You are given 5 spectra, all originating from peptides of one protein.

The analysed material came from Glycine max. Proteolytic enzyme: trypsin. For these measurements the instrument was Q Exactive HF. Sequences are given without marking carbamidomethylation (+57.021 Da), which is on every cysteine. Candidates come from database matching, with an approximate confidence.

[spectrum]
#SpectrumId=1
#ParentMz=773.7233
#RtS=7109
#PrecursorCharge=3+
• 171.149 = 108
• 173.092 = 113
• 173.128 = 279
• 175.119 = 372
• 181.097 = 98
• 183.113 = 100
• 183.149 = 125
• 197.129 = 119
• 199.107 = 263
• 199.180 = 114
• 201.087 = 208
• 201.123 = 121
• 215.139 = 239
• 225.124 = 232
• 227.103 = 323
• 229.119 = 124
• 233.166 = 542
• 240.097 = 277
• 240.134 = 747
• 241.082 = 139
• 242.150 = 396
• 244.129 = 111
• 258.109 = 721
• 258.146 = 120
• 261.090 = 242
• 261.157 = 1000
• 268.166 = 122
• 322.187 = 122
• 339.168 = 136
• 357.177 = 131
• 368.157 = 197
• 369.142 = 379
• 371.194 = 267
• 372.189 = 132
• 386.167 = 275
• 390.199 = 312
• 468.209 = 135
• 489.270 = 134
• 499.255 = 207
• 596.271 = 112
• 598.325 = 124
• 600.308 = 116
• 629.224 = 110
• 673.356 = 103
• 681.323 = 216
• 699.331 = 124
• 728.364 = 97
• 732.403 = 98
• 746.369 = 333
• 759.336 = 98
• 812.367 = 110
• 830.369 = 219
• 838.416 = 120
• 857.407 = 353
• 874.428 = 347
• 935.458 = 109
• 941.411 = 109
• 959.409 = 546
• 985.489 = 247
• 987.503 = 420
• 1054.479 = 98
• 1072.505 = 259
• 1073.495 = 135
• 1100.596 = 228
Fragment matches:
| m/z | ion |
|---|---|
| 173.092 | a2 |
| 201.087 | b2 |
| 244.129 | y2-NH3 |
| 261.157 | y2 |
| 339.168 | internal EQV-H2O |
| 357.177 | internal EQV |
| 368.157 | internal QEQ-H2O |
| 371.194 | internal IQE |
| 372.189 | y3-H2O |
| 386.167 | internal QEQ |
| 390.199 | y3 |
| 489.270 | y4 |
| 499.255 | internal IQEQ |
| 600.308 | y5-NH3 |
| 681.323 | b6-H2O |
| 699.331 | b6 |
| 728.364 | y6-H2O |
| 746.369 | y6 |
| 812.367 | b7-H2O |
| 830.369 | b7 |
| 857.407 | y7-NH3 |
| 874.428 | y7 |
| 941.411 | b8-H2O |
| 959.409 | b8 |
| 987.503 | y8 |
| 1054.479 | b9-H2O |
| 1072.505 | b9 |
| 1100.596 | y9 |
Best candidate: EAIQEQMELFLLQEQVEKN
How sure: high

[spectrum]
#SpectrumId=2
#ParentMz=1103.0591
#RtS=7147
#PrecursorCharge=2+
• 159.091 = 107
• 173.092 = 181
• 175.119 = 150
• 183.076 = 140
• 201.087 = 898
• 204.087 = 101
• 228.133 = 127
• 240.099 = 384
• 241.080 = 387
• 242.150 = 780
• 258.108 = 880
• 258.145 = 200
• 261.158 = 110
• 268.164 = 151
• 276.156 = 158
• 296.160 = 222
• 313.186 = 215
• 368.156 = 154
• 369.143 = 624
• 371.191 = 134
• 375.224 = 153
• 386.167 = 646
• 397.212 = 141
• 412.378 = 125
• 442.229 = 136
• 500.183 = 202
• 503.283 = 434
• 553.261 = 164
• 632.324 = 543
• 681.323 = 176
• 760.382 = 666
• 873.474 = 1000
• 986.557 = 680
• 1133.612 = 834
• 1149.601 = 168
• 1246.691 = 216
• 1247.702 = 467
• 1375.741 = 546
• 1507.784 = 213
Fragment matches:
| m/z | ion |
|---|---|
| 173.092 | a2 |
| 183.076 | b2-H2O |
| 201.087 | b2 |
| 228.133 | internal QV |
| 240.099 | internal QE-H2O |
| 242.150 | internal IQ |
| 258.108 | internal QE |
| 258.145 | y2-H2O |
| 261.158 | internal LF |
| 276.156 | y2 |
| 296.160 | b3-H2O |
| 313.186 | internal AIQ |
| 368.156 | internal QEQ-H2O |
| 371.191 | internal IQE |
| 375.224 | y3 |
| 386.167 | internal QEQ |
| 442.229 | b4 |
| 503.283 | y4 |
| 553.261 | b5-H2O |
| 632.324 | y5 |
| 681.323 | b6-H2O |
| 760.382 | y6 |
| 873.474 | y7 |
| 986.557 | y8 |
| 1133.612 | y9 |
| 1246.691 | y10 |
| 1375.741 | y11 |
Best candidate: EAIQEQMELFLLQEQVEK
How sure: high

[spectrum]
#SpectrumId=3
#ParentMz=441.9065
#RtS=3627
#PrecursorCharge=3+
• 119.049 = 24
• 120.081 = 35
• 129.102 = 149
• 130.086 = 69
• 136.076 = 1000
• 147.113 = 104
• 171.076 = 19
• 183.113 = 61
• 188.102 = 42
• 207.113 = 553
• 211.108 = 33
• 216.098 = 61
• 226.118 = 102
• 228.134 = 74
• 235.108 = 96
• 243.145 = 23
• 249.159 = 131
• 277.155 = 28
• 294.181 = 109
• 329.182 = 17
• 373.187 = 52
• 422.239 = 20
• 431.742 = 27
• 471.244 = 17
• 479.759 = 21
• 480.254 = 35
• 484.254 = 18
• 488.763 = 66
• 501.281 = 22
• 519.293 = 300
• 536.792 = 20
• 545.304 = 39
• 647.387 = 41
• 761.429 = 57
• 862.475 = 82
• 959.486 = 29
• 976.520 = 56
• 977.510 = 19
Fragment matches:
| m/z | ion |
|---|---|
| 120.081 | immonium F |
| 129.102 | y1-H2O |
| 130.086 | y1-NH3 |
| 136.076 | immonium Y |
| 147.113 | y1 |
| 188.102 | internal NT-CO |
| 207.113 | a2 |
| 216.098 | internal NT |
| 226.118 | internal PQ |
| 228.134 | internal LN |
| 235.108 | b2 |
| 243.145 | internal NK |
| 277.155 | y2-NH3 |
| 294.181 | y2 |
| 329.182 | internal LNT |
| 373.187 | internal PQF |
| 422.239 | y3 |
| 431.742 | y7++ |
| 479.759 | y8-H2O++ |
| 480.254 | y8-NH3++ |
| 488.763 | y8++ |
| 501.281 | y4-H2O |
| 519.293 | y4 |
| 536.792 | y9-NH3++ |
| 545.304 | y9++ |
| 647.387 | y5 |
| 761.429 | y6 |
| 862.475 | y7 |
| 959.486 | y8-NH3 |
| 976.520 | y8 |
Best candidate: AYLNTNKPQFK
How sure: high

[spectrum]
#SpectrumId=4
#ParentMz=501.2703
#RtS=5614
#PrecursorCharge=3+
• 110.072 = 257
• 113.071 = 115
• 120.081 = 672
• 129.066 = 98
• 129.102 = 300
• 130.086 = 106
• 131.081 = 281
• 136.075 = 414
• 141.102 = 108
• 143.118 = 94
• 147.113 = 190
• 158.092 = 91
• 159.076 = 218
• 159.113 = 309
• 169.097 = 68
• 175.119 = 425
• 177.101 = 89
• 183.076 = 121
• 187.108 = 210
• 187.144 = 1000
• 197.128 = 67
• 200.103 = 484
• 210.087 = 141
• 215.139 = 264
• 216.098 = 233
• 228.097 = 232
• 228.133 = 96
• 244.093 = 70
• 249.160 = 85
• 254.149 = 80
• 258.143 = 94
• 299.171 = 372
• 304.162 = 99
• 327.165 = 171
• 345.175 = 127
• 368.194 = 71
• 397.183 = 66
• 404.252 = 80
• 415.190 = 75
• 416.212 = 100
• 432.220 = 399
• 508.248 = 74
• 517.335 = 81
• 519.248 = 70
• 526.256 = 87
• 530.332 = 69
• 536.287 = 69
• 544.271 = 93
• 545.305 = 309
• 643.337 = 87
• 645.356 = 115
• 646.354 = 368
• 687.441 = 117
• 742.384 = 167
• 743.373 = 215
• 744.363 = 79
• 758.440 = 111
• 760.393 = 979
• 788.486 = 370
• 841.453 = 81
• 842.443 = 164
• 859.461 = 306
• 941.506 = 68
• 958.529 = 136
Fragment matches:
| m/z | ion |
|---|---|
| 131.081 | a2 |
| 158.092 | y1-NH3 |
| 159.076 | b2 |
| 159.113 | internal SV-CO |
| 169.097 | internal SV-H2O |
| 175.119 | y1 |
| 187.108 | internal SV |
| 187.144 | internal TL-CO |
| 197.128 | internal TL-H2O |
| 200.103 | internal AQ |
| 215.139 | internal TL |
| 216.098 | internal NT |
| 228.097 | b3-H2O |
| 228.133 | internal QV |
| 258.143 | internal SVA |
| 299.171 | internal VAQ |
| 304.162 | y2 |
| 327.165 | b4-H2O |
| 345.175 | b4 |
| 415.190 | y3-NH3 |
| 416.212 | b5 |
| 432.220 | y3 |
| 526.256 | b6-H2O |
| 544.271 | b6 |
| 545.305 | y4 |
| 643.337 | b7 |
| 646.354 | y5 |
| 742.384 | y6-H2O |
| 743.373 | y6-NH3 |
| 760.393 | y6 |
| 841.453 | y7-H2O |
| 842.443 | y7-NH3 |
| 859.461 | y7 |
| 941.506 | y8-NH3 |
| 958.529 | y8 |
Best candidate: ASSVAQVVNTLQER
How sure: high

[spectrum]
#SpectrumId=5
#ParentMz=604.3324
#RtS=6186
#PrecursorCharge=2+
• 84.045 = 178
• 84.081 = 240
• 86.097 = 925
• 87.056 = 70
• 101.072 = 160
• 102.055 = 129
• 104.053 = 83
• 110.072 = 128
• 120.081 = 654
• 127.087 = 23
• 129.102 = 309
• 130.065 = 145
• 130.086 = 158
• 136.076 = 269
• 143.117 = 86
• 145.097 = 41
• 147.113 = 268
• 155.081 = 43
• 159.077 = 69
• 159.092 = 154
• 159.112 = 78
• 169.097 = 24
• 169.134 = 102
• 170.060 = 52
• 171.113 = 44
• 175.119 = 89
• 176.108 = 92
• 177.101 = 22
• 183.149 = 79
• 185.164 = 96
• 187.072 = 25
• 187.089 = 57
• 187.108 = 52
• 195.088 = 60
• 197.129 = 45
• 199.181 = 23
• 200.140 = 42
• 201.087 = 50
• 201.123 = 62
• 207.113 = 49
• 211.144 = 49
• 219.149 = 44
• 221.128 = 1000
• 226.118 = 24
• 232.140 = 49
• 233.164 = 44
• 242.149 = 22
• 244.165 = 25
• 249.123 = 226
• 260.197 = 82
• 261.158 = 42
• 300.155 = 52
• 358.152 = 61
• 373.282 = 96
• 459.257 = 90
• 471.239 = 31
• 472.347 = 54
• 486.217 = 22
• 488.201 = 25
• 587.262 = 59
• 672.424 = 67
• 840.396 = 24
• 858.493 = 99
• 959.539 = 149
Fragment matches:
| m/z | ion |
|---|---|
| 84.045 | immonium E-H2O |
| 84.081 | immonium K-NH3 |
| 86.097 | immonium L/I |
| 102.055 | immonium E |
| 120.081 | immonium F |
| 129.102 | y1-H2O |
| 130.086 | y1-NH3 |
| 147.113 | y1 |
| 159.077 | internal TG |
| 187.072 | internal GE |
| 201.087 | internal EA |
| 221.128 | a2 |
| 249.123 | b2 |
| 260.197 | y2 |
| 300.155 | internal AEV |
| 373.282 | y3 |
| 472.347 | y4 |
| 672.424 | y6 |
| 858.493 | y8 |
| 959.539 | y9 |
Best candidate: TFTGEAEVLLK
How sure: high

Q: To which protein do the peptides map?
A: ATP synthase subunit alpha, chloroplastic (atpA, Q2PMS8).

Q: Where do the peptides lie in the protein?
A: ASSVAQVVNTLQER (203-216), AYLNTNKPQFK (463-473), TFTGEAEVLLK (481-491), EAIQEQMELFLLQEQVEK (492-509), EAIQEQMELFLLQEQVEKN (492-510).

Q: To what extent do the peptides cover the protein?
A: 11% coverage, from 55 of 510 residues.